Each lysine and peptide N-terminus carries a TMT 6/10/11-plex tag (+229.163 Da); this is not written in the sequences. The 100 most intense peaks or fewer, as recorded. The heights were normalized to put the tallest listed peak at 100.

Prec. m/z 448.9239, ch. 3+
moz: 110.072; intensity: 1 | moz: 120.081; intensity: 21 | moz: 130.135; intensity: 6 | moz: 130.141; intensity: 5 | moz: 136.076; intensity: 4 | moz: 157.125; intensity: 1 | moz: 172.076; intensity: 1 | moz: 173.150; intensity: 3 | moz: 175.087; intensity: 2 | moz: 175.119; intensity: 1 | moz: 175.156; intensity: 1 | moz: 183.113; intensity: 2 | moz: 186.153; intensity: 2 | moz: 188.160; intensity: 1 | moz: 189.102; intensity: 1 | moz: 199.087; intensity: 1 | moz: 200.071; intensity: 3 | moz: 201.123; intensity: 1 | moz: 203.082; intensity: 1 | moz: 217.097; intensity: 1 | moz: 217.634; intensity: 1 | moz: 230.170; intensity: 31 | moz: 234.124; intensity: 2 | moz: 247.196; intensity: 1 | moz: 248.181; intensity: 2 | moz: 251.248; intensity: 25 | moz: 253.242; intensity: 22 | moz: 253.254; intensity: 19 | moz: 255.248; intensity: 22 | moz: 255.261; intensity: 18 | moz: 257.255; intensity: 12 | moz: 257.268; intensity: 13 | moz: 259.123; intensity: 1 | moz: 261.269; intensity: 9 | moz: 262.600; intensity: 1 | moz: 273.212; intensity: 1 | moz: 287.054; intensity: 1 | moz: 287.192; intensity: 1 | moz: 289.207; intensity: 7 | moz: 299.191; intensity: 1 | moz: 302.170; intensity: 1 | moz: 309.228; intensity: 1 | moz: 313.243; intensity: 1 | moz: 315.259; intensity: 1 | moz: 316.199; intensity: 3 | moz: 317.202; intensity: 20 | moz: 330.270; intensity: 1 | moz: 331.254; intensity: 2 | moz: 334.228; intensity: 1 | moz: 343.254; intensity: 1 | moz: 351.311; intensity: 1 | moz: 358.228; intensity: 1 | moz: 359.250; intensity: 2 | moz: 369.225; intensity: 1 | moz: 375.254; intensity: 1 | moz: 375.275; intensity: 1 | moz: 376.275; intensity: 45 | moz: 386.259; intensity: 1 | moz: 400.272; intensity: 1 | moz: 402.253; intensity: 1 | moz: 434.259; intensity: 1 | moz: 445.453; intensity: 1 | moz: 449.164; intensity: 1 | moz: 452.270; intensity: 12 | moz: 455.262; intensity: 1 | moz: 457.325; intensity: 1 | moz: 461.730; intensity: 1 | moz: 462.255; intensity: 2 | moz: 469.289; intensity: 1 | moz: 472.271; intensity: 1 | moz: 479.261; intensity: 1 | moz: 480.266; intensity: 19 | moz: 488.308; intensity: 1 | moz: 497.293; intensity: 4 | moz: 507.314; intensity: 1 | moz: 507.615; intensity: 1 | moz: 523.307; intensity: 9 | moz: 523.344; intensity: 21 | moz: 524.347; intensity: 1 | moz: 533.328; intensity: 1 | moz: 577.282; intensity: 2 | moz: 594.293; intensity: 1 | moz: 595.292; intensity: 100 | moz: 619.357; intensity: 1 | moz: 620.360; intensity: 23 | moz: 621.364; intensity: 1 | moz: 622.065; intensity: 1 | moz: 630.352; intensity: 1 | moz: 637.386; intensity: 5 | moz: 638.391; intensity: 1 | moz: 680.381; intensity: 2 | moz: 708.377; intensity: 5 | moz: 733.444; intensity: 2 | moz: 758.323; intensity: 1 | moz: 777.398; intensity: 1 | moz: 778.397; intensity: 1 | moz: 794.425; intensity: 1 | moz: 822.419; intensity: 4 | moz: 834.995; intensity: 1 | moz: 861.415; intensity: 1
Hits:
- SYDLNFK - very strong
Molecular formula: C57[13C]8H99N11[15N]2O17; Calculated monoisotopic mass: 1343.7491 Da; Precursor mass error: +0.6 ppm; Intensity explained: 62%; Backbone bonds with an ion: 6 of 6; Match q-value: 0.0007; Source protein: phosphopyruvate hydratase (KIW84_031434, A0A9D4XT24); Taxon: Pisum sativum; Measured neutral mass: 1343.750 Da; Order not shown by the fragments: none
Identified fragments:
ion	m/z
F immonium	120.081
reporter ion	130.135
reporter ion	130.141
Y immonium	136.076
cleaved tag	230.170
a1	289.207
b1	317.202
y1-17	359.250
y1	376.275
a2	452.270
b2-18	462.255
b2	480.266
y2	523.344
y2 isotope	524.347
b3-18	577.282
b3	595.292
y3-17	620.360
y3-17 isotope	621.364
y3	637.386
y3 isotope	638.391
a4	680.381
b4	708.377
y4-17	733.444
a5	794.425
b5	822.419

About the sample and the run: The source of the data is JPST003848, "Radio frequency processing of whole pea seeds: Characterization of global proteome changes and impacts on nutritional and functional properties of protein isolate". Taxonomy: Lathyrus oleraceus subsp. oleraceus. The sample: material: seed protein isolate. Digestion enzyme: trypsin. Which instrument? Q Exactive.